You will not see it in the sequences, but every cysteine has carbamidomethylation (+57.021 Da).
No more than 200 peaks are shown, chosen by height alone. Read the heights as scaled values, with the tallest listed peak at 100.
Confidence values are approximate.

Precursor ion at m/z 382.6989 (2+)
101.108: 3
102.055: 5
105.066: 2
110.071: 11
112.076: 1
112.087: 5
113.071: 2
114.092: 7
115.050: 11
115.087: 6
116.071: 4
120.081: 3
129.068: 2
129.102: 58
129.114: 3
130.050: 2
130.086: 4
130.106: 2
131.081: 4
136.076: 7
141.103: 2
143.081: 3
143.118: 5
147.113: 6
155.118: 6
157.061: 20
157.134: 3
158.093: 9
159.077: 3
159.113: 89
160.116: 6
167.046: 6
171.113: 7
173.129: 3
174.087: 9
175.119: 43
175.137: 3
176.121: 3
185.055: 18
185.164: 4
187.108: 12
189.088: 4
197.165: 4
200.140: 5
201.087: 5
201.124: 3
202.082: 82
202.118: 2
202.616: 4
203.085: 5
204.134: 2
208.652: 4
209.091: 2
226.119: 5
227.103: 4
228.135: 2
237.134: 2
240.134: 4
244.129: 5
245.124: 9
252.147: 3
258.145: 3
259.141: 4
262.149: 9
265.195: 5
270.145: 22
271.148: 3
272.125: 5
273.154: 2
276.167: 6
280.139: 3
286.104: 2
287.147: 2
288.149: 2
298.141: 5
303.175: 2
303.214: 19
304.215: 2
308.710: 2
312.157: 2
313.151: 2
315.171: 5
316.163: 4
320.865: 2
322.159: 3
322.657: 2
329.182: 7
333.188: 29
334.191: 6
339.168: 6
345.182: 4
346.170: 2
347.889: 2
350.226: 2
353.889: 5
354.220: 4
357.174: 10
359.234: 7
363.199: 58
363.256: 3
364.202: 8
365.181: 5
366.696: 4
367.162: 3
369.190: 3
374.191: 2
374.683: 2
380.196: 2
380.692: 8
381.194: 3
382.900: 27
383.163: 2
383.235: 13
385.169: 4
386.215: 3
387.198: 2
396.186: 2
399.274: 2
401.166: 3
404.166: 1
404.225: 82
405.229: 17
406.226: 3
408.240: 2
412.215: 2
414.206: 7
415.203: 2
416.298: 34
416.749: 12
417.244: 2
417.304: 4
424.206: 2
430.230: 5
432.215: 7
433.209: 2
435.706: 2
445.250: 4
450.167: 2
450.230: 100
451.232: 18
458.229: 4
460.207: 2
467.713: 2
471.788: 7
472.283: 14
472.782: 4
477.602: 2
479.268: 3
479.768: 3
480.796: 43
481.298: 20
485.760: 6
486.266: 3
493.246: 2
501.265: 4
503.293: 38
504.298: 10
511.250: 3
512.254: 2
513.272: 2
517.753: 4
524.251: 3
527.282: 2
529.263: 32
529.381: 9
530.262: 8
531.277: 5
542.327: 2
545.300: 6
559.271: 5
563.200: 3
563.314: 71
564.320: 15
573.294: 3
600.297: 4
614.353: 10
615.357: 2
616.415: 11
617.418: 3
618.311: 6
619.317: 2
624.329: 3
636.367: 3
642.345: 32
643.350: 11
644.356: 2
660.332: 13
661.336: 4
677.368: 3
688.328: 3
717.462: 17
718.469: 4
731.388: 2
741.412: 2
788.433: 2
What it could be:
#1 SNLSSTR, probability 0.99
PTMs: none; Chemical formula: C29H53N11O13; Bonds covered: 5 of 6; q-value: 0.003; Observed mass: 763.383 Da; Residues whose order the peaks leave open: S1-N2
Peak identities:
ion	m/z
y4	450.230
b2	202.082
y5	563.314
y3	363.199
y1	175.119
b2-NH3	185.055
y4 13C	451.232
y5 13C	564.320
y6-NH3	660.332
y1-NH3	158.093
a2	174.087
y3 13C	364.202
y2	276.167
y5-H2O	545.300
b2 13C	203.085
b3-NH3	298.141
R-NH3 immonium	112.087
b4-NH3	385.169
y6-NH3 13C	661.336
y2-NH3	259.141
y1 13C	176.121
R immonium	129.114
y3-NH3	346.170
y5-H2O++	273.154

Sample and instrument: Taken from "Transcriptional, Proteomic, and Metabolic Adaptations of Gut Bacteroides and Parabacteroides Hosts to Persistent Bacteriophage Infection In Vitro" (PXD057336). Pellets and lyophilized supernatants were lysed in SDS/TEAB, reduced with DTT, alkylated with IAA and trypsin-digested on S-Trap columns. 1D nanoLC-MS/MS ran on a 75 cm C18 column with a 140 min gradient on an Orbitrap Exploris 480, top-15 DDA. Digestion: trypsin. These are HCD spectra acquired on Orbitrap Exploris 480.